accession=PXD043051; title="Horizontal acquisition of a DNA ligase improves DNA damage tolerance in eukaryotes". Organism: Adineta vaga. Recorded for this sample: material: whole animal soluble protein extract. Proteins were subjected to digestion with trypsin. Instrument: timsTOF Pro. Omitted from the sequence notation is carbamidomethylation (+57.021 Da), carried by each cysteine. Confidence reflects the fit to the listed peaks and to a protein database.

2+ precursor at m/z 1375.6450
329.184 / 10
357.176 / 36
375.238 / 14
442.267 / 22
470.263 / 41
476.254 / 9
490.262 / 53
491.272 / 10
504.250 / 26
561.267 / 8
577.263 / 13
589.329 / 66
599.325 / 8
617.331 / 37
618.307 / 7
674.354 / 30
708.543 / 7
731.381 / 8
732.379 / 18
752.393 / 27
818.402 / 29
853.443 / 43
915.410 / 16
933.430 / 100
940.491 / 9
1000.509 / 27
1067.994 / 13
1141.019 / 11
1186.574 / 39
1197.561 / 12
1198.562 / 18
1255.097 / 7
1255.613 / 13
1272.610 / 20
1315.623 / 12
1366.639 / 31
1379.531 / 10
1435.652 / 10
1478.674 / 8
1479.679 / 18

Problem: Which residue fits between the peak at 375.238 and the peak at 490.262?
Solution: Between the peaks lies a gap of 115.024, matching aspartate (D), for which the residue mass is 115.027.

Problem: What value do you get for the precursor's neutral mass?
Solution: 2749.275 Da. Working: subtract the proton mass 1.00728 from the m/z, then multiply by 2.

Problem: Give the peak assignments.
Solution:
  375.238 y3
  490.262 y4
  589.329 y5
  752.393 y6
  853.443 y7
  1000.509 y8
  1186.574 y10
  1315.623 y11
  1478.674 y12
  1141.019 y20²⁺
  1197.561 y21²⁺
  357.176 b4
  470.263 b5
  617.331 b6
  674.354 b7
  731.381 b8
  818.402 b9
  933.430 b10
  1272.610 b13
  599.325 b6-H2O
  915.410 b10-H2O
  329.184 a4
  442.267 a5
  1366.639 p-H2O²⁺

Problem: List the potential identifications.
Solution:
1. GGEIIFGGSDPELYEGEFTYVDVTR [0.99]

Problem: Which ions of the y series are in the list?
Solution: y3, y4, y5, y6, y7, y8, y10, y11, y12, y20 and y21.

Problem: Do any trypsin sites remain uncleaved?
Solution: No missed sites.

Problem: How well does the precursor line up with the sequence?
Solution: The theoretical value, m/z 1375.6452, yields a relative error of -0.2 ppm.

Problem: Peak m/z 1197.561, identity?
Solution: m/z 1197.561: y21²⁺, the last 21 residues (IFGGSDPELYEGEFTYVDVTR), charge 2+.